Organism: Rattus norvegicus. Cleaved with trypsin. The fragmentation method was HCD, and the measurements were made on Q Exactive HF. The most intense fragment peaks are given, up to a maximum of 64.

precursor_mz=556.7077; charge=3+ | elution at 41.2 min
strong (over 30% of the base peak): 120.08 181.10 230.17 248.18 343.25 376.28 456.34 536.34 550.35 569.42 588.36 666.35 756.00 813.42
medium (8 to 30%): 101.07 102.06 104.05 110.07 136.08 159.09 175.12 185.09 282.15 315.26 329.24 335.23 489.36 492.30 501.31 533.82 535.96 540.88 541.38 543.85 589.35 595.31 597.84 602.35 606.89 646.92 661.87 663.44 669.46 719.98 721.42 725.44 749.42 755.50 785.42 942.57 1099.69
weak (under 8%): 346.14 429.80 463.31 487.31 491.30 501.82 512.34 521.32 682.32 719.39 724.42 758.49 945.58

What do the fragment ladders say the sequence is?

The precursor's neutral mass is 1667.101 Da, given m/z 556.7077 and charge 3+.

y series, read from the C-terminus, starting from water plus a proton (19.018):
y1 376.28: +357.26 = K(+229.16)
y2 491.30: +115.02 = D
y3 588.36: +97.06 = P
y? 1099.69: +511.33 = an unresolved gap
Last y -> MH+ (whole peptide): 568.42 = an unresolved gap

Reading the b ions from the N-terminus, with a proton (1.007) as the start:
b1 343.25: +342.24 = L/I with the terminal +229.16
b2 456.34: +113.09 = L/I
b3 569.42: +113.08 = L/I

The steps fix [+229.1629]-LLL[gap 511.33]PDK[+229.1629], where a mass stands for residues that they leave open. L = Leu or Ile.

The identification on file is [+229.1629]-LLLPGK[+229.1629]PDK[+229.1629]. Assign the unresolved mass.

- PGK[+229.1629]: calculated 511.332, observed 511.33
Whole peptide: calculated 1667.095 Da, measured 1667.101.

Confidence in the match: 0.99
Peak annotations: 376.28 = y1, 491.30 = y2, 588.36 = y3, 1099.69 = y6, 550.35 = y6^2, 606.89 = y7^2, 663.44 = y8^2, 343.25 = b1, 456.34 = b2, 569.42 = b3, 540.88 = b6^2, 646.92 = b8^2, 315.26 = a1, 512.34 = internal PGK[+229.1629], 724.42 = internal PGK[+229.1629]PD, 230.17 = whole tag